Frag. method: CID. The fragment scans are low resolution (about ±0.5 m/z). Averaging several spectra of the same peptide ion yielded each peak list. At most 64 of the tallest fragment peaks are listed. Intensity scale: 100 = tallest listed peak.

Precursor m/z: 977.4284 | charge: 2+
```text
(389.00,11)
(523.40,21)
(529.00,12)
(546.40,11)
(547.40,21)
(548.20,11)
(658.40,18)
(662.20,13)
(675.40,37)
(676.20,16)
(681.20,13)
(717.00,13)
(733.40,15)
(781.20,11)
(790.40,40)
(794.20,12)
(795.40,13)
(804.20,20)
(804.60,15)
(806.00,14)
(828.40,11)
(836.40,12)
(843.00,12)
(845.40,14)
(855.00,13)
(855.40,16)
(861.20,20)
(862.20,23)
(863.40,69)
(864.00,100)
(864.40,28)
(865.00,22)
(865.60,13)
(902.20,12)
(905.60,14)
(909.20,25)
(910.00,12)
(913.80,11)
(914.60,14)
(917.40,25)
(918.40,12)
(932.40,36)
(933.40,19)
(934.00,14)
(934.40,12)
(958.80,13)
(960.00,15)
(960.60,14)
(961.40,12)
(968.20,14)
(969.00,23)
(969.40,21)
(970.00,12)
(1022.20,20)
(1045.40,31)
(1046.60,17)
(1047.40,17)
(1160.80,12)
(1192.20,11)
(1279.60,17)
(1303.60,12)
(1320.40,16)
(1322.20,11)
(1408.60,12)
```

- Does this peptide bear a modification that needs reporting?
  Yes, list carbamidomethylation on C6.

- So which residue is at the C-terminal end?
  K, lysine.

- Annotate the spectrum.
  y4 (546.40), y5 (675.40), y6 (790.40), y7 (861.20), y8 (932.40), y9 (1045.40), y9++ (523.40), y11 (1320.40), y14++ (863.40), b6 (794.20), b7 (909.20), b8 (1022.20), b11 (1279.60), b12 (1408.60), p-H2O++ (968.20), y8 iso1 (933.40), y9 iso1 (1046.60)

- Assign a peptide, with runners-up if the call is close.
  IDFEEC[Carbamidomethyl]DIAADEENRK
Match confidence: very high
Runners-up: -

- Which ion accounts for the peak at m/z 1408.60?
  The identity of the m/z 1408.60 peak is b12: the first 12 residues (IDFEECDIAADE), charge 1+.

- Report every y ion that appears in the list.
  y4, y5, y6, y7, y8, y9, y11 and y14.

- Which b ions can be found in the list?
  b6, b7, b8, b11 and b12.